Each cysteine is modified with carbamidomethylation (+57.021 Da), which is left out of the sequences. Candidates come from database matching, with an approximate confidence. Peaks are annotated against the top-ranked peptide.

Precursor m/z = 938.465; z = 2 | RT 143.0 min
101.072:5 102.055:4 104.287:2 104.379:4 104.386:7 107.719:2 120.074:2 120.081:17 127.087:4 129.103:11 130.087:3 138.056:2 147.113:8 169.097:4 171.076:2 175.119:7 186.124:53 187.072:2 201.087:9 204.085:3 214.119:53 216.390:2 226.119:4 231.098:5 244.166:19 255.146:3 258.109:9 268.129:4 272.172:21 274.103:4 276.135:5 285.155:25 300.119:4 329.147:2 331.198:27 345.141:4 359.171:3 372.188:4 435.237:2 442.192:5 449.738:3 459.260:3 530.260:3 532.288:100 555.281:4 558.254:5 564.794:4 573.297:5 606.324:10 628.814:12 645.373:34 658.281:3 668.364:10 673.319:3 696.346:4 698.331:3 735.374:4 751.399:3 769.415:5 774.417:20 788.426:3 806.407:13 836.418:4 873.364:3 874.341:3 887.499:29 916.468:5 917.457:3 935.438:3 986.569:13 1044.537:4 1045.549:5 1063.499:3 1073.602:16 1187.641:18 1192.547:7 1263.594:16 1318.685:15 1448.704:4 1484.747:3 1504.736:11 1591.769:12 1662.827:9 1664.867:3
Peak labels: 175.12 -> y1; 272.17 -> y2; 435.24 -> y3; 532.29 -> y4; 645.37 -> y5; 774.42 -> y6; 887.50 -> y7; 986.57 -> y8; 1073.60 -> y9; 1187.64 -> y10; 1318.69 -> y11; 1504.74 -> y13; 1591.77 -> y14; 1662.83 -> y15; 214.12 -> b2; 285.16 -> b3; 372.19 -> b4; 558.25 -> b6; 255.15 -> y2-NH3; 268.13 -> b3-NH3; 186.12 -> a2; 530.26 -> a6; 187.07 -> internal-GE; 274.10 -> internal-SGE; 345.14 -> internal-ASGE; 102.06 -> E immonium
Best hit: NVASGEMNSVLEIPYPR 99%
Elemental formula: C81H130N22O27S
Calculated mass: 1874.9196 Da
Matched intensity: 59%
Backbone bonds with an ion: 14 of 16
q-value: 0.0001
Stretches of unproven order: N1-V2, G5-E6

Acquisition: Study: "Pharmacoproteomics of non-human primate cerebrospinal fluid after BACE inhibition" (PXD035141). Sample species: Macaca mulatta. The sample: material: cerebrospinal fluid. Proteins were cut into peptides with trypsin. Instrument = Q Exactive; fragmentation = HCD.